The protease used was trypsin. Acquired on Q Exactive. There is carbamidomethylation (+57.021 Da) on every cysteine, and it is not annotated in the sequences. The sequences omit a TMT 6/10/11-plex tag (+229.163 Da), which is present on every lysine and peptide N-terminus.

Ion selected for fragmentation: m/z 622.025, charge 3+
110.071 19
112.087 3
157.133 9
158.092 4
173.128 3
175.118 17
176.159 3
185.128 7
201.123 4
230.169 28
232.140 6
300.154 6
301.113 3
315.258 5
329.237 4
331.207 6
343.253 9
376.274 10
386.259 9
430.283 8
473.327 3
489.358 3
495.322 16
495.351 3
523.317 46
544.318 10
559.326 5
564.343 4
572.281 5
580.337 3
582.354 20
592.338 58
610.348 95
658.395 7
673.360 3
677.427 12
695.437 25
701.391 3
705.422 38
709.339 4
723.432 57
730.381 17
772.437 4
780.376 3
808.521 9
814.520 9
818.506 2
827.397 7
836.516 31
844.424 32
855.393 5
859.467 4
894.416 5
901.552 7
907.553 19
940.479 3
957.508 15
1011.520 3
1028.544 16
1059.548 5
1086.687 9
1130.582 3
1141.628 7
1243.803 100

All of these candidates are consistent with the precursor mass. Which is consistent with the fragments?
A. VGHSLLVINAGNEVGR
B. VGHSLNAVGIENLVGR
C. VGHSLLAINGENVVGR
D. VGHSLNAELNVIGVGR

C, i.e. VGHSLLAINGENVVGR. Matches among the b and y ions: 11 for A, 9 for B, 17 for C and 9 for D.

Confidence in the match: 99%
Assignments: 110.071 = imm(H), 112.087 = imm(R-NH3), 157.133 = int LA-CO, 158.092 = y1-NH3, 173.128 = int SL-CO, 175.118 = y1, 185.128 = int LA, 201.123 = int SL, 230.169 = intact tag, 232.140 = y2, 301.113 = int NGE, 329.237 = b1, 331.207 = y3, 386.259 = b2, 495.322 = a3, 523.317 = b3, 544.318 = y5, 559.326 = b9-NH3^2, 582.354 = a4, 592.338 = b4-H2O, 610.348 = b4, 673.360 = y6, 695.437 = a5, 705.422 = b5-H2O, 723.432 = b5, 730.381 = y7, 808.521 = a6, 818.506 = b6-H2O, 827.397 = y8-NH3, 836.516 = b6, 844.424 = y8, 907.553 = b7, 940.479 = y9-NH3, 957.508 = y9, 1011.520 = y10-NH3, 1028.544 = y10, 1141.628 = y11